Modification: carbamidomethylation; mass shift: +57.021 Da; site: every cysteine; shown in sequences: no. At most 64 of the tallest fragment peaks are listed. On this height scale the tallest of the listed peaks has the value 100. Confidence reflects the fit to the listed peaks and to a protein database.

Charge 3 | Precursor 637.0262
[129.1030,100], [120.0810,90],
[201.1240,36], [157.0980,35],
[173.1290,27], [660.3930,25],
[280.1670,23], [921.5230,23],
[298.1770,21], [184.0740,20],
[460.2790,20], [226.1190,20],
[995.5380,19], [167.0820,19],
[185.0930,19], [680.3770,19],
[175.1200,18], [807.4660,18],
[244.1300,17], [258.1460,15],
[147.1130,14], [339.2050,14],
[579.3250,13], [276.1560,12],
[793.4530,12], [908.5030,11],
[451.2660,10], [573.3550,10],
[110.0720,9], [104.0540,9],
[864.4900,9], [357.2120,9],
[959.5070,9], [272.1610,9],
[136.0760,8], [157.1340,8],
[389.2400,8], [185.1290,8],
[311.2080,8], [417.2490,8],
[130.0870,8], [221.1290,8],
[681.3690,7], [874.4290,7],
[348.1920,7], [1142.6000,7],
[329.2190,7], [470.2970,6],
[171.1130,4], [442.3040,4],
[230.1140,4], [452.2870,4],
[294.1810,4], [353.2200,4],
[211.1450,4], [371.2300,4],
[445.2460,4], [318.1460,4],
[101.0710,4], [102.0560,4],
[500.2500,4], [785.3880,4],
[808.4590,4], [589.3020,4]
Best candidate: GVSLLPSLFSTFSLALEK
Estimated confidence: very high, 99%
Mods: none | Chemical formula: C90H145N19O26 | Monoisotopic mass: 1908.0608 Da | From protein: FAS1 domain-containing protein (NCU00695, Q7SHV9) | Position in protein: 297-314 | Species: Neurospora crassa | Neutral mass: 1908.057 Da
Ions assigned: 129.1030: a2, 120.0810: immonium F, 201.1240: int SL, 157.0980: b2, 173.1290: int SL-CO, 660.3930: y6, 280.1670: int LPS-H2O, 298.1770: int LPS, 460.2790: y4, 226.1190: b3-H2O, 995.5380: y9, 167.0820: int PS-H2O, 185.0930: int PS, 807.4660: y7, 244.1300: b3, 258.1460: y2-H2O, 147.1130: y1, 339.2050: b4-H2O, 276.1560: y2, 908.5030: y8, 573.3550: y5, 357.2120: b4, 272.1610: int SLA, 157.1340: int LA-CO, 389.2400: y3, 185.1290: int LA, 130.0870: y1-NH3, 348.1920: int SLF, 1142.6000: y10, 329.2190: a4, 470.2970: b5, 442.3040: a5, 452.2870: b5-H2O, 211.1450: int LP, 371.2300: y3-H2O, 445.2460: int PSLF, 102.0560: immonium E

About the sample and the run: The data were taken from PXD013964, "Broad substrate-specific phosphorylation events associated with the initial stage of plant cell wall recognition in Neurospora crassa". The sample was obtained from Neurospora crassa. The study asks how Neurospora crassa changes protein phosphorylation in the first minutes after sensing plant cell wall-related sugars. Sucrose-grown wild-type mycelium was starved briefly, then shifted for 2 min to D-galacturonic acid plus L-rhamnose, D-glucose, D-xylose, cellobiose or glucomannodextrins, or kept for 1 h without carbon, with 4 biological replicates. Global proteome and IMAC-enriched phosphoproteome were measured label-free. The sample: strain: FGSC 2489; genotype: wild type; medium: Vogel's salts, pre-grown on 2% sucrose; treatment: D-xylose; dose: 2 mM; time: 2 minute. Protein cleavage by trypsin. The data come from Q Exactive.